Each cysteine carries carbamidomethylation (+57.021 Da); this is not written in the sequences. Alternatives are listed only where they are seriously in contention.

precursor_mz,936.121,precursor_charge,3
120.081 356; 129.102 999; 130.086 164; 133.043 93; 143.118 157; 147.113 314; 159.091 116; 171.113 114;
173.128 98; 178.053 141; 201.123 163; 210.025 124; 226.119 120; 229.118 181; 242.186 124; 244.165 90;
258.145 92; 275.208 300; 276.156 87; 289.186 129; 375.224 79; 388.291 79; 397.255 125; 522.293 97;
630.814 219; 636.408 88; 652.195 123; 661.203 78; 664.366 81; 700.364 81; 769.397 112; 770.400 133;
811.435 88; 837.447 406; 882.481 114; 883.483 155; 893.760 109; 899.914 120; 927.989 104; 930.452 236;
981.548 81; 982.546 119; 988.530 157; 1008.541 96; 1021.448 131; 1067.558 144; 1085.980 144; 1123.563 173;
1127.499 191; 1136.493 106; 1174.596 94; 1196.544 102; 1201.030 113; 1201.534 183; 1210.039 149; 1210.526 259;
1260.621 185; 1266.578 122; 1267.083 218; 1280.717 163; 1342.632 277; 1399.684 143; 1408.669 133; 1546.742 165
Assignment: (fo)-LVRPEVDVMCTAFHDNEETFLKK (0.75) or another sequence or form (0.25)
Interpreted peaks:
120.081: imm. F
129.102: y1-H2O
130.086: y1-NH3
133.043: imm. C(cam)
147.113: y1
201.123: internal-EV-CO
229.118: internal-EV
242.186: internal-LK
275.208: y2
388.291: y3
397.255: b3
630.814: y10++
636.408: y5
837.447: b7
899.914: b15++
930.452: p-NH3+++
1008.541: y8
1067.558: b9
1085.980: b18++
1123.563: y9
1127.499: b19-H2O++
1136.493: b19++
1196.544: y20-H2O++
1201.030: b20-H2O++
1201.534: b20-NH3++
1210.039: b20++
1260.621: y10
1266.578: b21++
1267.083: b21++ 13C
1546.742: b13

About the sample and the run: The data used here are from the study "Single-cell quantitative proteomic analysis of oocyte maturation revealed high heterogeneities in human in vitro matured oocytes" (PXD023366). The sample was prepared from Homo sapiens. Conditions of this sample: material: oocyte (single cell); time: germinal vesicle stage; treatment: none (immature). Cleaved with trypsin. Fragmentation was carried out by HCD, with Q Exactive HF as the instrument.